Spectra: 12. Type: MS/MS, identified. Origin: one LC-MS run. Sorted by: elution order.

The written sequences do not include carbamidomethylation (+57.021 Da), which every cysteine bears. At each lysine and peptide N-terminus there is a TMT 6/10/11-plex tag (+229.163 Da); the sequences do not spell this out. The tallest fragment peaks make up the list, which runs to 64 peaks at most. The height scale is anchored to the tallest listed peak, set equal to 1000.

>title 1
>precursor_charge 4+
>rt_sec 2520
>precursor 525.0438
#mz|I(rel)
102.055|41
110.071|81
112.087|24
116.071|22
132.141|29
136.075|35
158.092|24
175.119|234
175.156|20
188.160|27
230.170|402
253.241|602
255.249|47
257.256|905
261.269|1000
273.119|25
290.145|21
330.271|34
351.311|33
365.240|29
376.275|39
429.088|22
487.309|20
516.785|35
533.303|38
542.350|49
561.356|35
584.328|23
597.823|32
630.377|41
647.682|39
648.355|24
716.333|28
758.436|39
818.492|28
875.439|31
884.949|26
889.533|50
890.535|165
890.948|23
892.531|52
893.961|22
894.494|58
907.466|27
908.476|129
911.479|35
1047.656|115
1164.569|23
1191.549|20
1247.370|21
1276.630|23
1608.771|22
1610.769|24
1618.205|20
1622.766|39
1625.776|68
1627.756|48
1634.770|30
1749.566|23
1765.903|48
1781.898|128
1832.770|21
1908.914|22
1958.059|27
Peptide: YKAEDEQQKDR (prob. 90%)
Bonds covered: 5 of 10 | Protein's organism: Mytilus galloprovincialis | Order taken from the database: Y1-A3, E4-D5, Q7-K9
Peak labels: 102.055 imm E | 112.087 imm R-NH3 | 136.075 imm Y | 158.092 y1-NH3 | 175.119 y1 | 230.170 cleaved tag | 273.119 y2-NH3 | 290.145 y2 | 365.240 a1 | 516.785 y6++ | 533.303 b5++ | 597.823 b6++ | 630.377 y3-NH3 | 758.436 y4-NH3 | 1276.630 y8

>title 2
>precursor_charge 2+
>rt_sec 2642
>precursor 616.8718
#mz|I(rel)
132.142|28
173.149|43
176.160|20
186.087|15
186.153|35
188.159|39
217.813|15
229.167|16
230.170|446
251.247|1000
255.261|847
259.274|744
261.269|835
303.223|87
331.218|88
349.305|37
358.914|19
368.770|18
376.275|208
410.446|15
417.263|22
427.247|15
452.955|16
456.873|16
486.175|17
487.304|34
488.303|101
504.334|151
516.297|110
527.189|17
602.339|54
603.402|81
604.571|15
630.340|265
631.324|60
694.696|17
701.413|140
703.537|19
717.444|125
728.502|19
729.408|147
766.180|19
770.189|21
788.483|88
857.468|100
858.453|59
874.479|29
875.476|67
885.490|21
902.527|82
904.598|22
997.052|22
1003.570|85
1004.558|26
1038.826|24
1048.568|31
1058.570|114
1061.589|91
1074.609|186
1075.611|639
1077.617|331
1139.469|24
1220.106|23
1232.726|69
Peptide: TNANVQK (prob. 99%)
Bonds covered: 6 of 6 | Order taken from the database: none
Peak labels: 230.170 cleaved tag | 303.223 a1 | 331.218 b1 | 376.275 y1 | 417.263 a2 | 427.247 b2-H2O | 487.304 y2-NH3 | 488.303 a3 | 504.334 y2 | 516.297 b3 | 603.402 y3 | 630.340 b4 | 701.413 a5 | 717.444 y4 | 729.408 b5 | 788.483 y5 | 857.468 b6 | 902.527 y6

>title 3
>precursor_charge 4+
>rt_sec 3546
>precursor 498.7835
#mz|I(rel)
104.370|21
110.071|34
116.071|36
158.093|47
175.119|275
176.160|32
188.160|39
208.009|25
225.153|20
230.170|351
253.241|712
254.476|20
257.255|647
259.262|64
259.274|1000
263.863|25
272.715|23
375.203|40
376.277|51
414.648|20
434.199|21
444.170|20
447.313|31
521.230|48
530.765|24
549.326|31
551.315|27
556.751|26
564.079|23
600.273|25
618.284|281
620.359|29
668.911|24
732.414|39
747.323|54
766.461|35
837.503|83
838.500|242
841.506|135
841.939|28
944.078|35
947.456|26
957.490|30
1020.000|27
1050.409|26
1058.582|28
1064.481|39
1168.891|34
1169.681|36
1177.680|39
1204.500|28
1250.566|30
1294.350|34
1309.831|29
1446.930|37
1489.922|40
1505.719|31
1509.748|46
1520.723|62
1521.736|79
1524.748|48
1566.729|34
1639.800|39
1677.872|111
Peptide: KWDKEPSSGDR (prob. 90%)
Bonds covered: 6 of 10 | Protein's organism: Mytilus galloprovincialis | Order taken from the database: K1-K4, G9-D10
Peak labels: 158.093 y1-NH3 | 175.119 y1 | 230.170 cleaved tag | 434.199 y4 | 521.230 y5 | 549.326 b8+++ | 600.273 y6-H2O | 618.284 y6 | 747.323 y7

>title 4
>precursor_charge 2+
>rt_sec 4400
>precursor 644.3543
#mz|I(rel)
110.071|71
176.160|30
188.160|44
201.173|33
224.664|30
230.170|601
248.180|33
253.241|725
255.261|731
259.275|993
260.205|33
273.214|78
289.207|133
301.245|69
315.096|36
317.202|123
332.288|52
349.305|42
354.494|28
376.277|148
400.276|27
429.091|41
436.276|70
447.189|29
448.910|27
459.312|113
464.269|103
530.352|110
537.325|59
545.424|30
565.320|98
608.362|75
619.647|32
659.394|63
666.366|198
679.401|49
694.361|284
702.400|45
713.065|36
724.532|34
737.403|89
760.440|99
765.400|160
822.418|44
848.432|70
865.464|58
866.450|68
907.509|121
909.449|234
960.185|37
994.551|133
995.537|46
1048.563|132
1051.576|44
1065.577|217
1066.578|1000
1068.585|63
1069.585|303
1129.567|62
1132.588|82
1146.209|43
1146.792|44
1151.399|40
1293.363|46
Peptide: SFTEAM[+15.9949]K (prob. 90%)
Bonds covered: 6 of 6 | Order taken from the database: none
Peak labels: 230.170 cleaved tag | 289.207 a1 | 317.202 b1 | 376.277 y1 | 436.276 a2 | 459.312 y2-CH4SO | 464.269 b2 | 530.352 y3-CH4SO | 537.325 a3 | 565.320 b3 | 659.394 y4-CH4SO | 666.366 a4 | 694.361 b4 | 737.403 a5 | 760.440 y5-CH4SO | 765.400 b5 | 848.432 b6-CH4SO | 907.509 y6-CH4SO

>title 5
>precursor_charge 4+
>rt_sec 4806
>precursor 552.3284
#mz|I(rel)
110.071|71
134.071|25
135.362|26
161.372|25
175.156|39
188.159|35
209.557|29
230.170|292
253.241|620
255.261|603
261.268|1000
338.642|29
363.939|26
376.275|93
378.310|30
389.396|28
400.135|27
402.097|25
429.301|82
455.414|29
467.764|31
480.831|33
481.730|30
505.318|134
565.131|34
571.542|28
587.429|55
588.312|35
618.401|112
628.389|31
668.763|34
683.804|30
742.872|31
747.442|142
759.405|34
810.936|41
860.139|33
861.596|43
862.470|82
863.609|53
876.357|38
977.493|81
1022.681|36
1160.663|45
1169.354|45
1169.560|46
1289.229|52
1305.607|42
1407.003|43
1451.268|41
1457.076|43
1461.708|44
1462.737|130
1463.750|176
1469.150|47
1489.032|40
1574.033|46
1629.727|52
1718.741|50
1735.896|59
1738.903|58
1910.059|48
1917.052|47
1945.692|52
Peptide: KPGMKDDELEK (prob. 90%)
Bonds covered: 7 of 10 | Protein's organism: Mytilus galloprovincialis | Order taken from the database: P2-K5
Peak labels: 230.170 cleaved tag | 376.275 y1 | 505.318 y2 | 587.429 b1 | 618.401 y3 | 747.442 y4 | 862.470 y5 | 977.493 y6

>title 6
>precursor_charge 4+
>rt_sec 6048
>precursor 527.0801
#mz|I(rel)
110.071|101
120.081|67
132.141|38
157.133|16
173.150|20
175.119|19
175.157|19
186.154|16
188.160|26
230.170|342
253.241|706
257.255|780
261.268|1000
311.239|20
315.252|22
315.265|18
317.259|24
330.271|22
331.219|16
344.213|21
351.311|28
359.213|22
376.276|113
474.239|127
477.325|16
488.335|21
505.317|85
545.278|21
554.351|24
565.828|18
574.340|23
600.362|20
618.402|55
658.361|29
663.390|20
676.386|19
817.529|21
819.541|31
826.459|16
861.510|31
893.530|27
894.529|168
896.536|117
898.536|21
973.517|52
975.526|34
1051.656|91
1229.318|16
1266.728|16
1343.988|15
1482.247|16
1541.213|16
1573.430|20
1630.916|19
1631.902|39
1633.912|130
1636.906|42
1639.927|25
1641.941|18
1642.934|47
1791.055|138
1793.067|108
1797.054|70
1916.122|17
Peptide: EDALKDKIEK (prob. 90%)
Bonds covered: 8 of 9 | Order taken from the database: K5-D6
Peak labels: 230.170 cleaved tag | 331.219 a1 | 359.213 b1 | 376.276 y1 | 474.239 b2 | 488.335 y4++ | 505.317 y2 | 545.278 b3 | 565.828 b6++ | 618.402 y3 | 658.361 b4

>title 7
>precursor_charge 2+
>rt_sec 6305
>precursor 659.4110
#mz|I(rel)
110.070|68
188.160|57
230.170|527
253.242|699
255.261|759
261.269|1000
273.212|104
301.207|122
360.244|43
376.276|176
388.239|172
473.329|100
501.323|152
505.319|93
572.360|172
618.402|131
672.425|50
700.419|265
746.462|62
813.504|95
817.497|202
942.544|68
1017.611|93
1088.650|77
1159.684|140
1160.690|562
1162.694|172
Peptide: ASLAQLEK (prob. 99%)
Bonds covered: 7 of 7 | Protein's organism: Mytilus galloprovincialis | Order taken from the database: none
Peak labels: 230.170 cleaved tag | 273.212 a1 | 301.207 b1 | 360.244 a2 | 376.276 y1 | 388.239 b2 | 473.329 a3 | 501.323 b3 | 505.319 y2 | 572.360 b4 | 618.402 y3 | 672.425 a5 | 700.419 b5 | 746.462 y4 | 813.504 b6 | 817.497 y5 | 942.544 b7 | 1017.611 y7

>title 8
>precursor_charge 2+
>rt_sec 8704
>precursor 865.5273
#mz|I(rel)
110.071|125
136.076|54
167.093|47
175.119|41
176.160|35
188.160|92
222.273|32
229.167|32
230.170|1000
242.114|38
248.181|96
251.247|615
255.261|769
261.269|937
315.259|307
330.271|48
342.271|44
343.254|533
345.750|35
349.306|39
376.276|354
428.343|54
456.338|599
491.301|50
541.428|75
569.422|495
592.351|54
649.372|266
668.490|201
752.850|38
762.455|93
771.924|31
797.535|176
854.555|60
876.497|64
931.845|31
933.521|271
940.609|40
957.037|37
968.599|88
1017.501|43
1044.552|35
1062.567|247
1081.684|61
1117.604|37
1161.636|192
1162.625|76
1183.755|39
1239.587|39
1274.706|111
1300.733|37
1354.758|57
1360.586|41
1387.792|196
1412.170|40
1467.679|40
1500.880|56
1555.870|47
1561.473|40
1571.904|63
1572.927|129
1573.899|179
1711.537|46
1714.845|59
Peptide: IIIVEGNIGTDK (prob. 99%)
Bonds covered: 11 of 11 | Protein's organism: Mytilus galloprovincialis | Order taken from the database: none
Peak labels: 230.170 cleaved tag | 315.259 a1 | 343.254 b1 | 376.276 y1 | 428.343 a2 | 456.338 b2 | 491.301 y2 | 541.428 a3 | 569.422 b3 | 592.351 y3 | 649.372 y4 | 668.490 b4 | 762.455 y5 | 797.535 b5 | 854.555 b6 | 876.497 y6 | 933.521 y7 | 940.609 a7 | 968.599 b7 | 1044.552 y8-H2O | 1062.567 y8 | 1081.684 b8 | 1161.636 y9 | 1274.706 y10 | 1387.792 y11

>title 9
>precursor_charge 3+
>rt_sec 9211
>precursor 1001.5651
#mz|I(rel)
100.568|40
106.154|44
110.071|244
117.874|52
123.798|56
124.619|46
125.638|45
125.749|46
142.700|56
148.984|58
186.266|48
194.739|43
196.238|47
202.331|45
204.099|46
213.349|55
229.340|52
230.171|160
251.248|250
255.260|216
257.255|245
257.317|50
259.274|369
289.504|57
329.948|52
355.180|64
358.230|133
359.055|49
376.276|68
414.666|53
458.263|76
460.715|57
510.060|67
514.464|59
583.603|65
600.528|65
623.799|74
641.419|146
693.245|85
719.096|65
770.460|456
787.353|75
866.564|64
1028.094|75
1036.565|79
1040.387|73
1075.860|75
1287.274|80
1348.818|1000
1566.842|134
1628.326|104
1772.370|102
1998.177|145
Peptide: QIVAEHEFEAGTLPFEELKK (prob. 90%)
Bonds covered: 6 of 19 | Order taken from the database: I2-A4, H6-E7, F8-L13, P14-K19
Peak labels: 110.071 imm H | 230.171 cleaved tag | 358.230 b1 | 376.276 y1 | 641.419 b4 | 770.460 b5 | 1036.565 b7 | 1348.818 y7

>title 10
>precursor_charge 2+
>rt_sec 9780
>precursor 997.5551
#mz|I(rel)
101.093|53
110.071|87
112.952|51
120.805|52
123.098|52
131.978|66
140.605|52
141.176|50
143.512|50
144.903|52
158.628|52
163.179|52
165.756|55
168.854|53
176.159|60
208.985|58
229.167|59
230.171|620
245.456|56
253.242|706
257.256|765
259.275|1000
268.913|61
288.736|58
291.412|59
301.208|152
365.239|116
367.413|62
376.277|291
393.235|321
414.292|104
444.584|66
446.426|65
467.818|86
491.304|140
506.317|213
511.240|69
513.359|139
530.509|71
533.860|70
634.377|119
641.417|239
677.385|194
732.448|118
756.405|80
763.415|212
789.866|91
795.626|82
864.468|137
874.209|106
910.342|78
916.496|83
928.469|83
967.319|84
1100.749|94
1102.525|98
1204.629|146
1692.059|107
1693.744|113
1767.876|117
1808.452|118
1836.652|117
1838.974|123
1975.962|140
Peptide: YLQETGPSVLWDK (prob. 99%)
Bonds covered: 9 of 12 | Protein's organism: Mytilus galloprovincialis | Order taken from the database: G6-V9
Peak labels: 230.171 cleaved tag | 365.239 a1 | 376.277 y1 | 393.235 b1 | 491.304 y2 | 506.317 b2 | 634.377 b3 | 677.385 y3 | 763.415 b4 | 864.468 b5 | 1204.629 b9

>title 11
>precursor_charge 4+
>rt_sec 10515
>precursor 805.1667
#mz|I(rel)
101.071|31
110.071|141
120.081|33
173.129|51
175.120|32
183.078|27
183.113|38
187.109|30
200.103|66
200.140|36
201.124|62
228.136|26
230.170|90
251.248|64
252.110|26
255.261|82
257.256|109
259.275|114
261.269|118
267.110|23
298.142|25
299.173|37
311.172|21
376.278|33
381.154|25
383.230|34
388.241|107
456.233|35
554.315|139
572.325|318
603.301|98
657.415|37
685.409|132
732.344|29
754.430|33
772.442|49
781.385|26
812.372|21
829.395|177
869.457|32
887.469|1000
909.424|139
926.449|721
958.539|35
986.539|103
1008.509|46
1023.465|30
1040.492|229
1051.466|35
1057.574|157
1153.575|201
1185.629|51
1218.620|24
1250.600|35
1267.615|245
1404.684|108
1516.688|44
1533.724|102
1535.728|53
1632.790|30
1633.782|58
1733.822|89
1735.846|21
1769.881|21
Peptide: GTPSLSDVAQVTVTVEHNLNPPEFGHSR (prob. 99%)
Bonds covered: 20 of 27 | Protein's organism: Mytilus galloprovincialis | Order taken from the database: G1-T2, P3-S4, V11-T14, G25-S27
Peak labels: 101.071 imm Q | 110.071 imm H | 120.081 imm F | 173.129 SL-CO internal | 175.120 y1 | 183.113 SL-H2O internal | 200.103 AQ internal | 200.140 QV-CO internal | 201.124 SL internal | 228.136 QV internal | 230.170 cleaved tag | 252.110 HN internal | 267.110 EH internal | 299.173 VAQ internal | 381.154 EHN internal | 388.241 b2 | 456.233 y4 | 554.315 b4-H2O | 572.325 b4 | 603.301 y5 | 657.415 a5 | 685.409 b5 | 732.344 y6 | 754.430 b6-H2O | 772.442 b6 | 812.372 y7-NH3 | 829.395 y7 | 869.457 b7-H2O | 887.469 b7 | 909.424 y8-NH3 | 926.449 y8 | 958.539 a8 | 986.539 b8 | 1008.509 y18-NH3++ | 1023.465 y9-NH3 | 1040.492 y9 | 1057.574 b9 | 1153.575 y10 | 1185.629 b10 | 1250.600 y11-NH3 | 1267.615 y11 | 1404.684 y12 | 1516.688 y13-NH3 | 1533.724 y13 | 1632.790 y14 | 1633.782 y14 isotope

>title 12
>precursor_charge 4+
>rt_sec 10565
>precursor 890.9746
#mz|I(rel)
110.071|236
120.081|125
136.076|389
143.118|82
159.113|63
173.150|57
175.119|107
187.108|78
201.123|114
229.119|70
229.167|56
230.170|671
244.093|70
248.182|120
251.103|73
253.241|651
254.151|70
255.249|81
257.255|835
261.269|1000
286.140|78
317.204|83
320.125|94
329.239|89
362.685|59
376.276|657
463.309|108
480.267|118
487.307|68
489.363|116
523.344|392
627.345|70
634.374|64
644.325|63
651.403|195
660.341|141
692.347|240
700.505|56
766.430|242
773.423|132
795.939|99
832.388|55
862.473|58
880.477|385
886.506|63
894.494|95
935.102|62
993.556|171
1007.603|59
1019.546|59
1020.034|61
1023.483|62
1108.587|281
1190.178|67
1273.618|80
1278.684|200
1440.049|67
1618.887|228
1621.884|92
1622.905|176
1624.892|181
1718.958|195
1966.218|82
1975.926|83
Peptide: SYPDKPSLSNAVSYSVEGIDLNDQFK (prob. 90%)
Bonds covered: 12 of 25 | Protein's organism: Mytilus galloprovincialis | Order taken from the database: P3-D4, K5-A11, V12-E17, G18-I19
Peak labels: 120.081 imm F | 136.076 imm Y | 230.170 cleaved tag | 286.140 VEG internal | 317.204 b1 | 376.276 y1 | 480.267 b2 | 523.344 y2 | 634.374 y3-NH3 | 651.403 y3 | 692.347 b4 | 766.430 y4 | 880.477 y5 | 993.556 y6 | 1108.587 y7 | 1278.684 y9 | 1618.887 b11

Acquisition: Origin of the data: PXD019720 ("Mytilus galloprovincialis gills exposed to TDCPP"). Material from Mytilus galloprovincialis was analysed. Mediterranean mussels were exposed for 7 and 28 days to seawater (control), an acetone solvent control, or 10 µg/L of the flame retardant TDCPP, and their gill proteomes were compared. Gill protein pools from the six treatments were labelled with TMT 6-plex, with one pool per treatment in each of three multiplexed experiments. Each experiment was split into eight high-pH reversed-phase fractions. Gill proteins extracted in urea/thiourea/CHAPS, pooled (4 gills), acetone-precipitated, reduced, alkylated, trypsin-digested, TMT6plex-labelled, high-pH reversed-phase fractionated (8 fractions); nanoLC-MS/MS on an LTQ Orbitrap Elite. Digestion: trypsin. The mass spectrometer was LTQ Orbitrap Elite.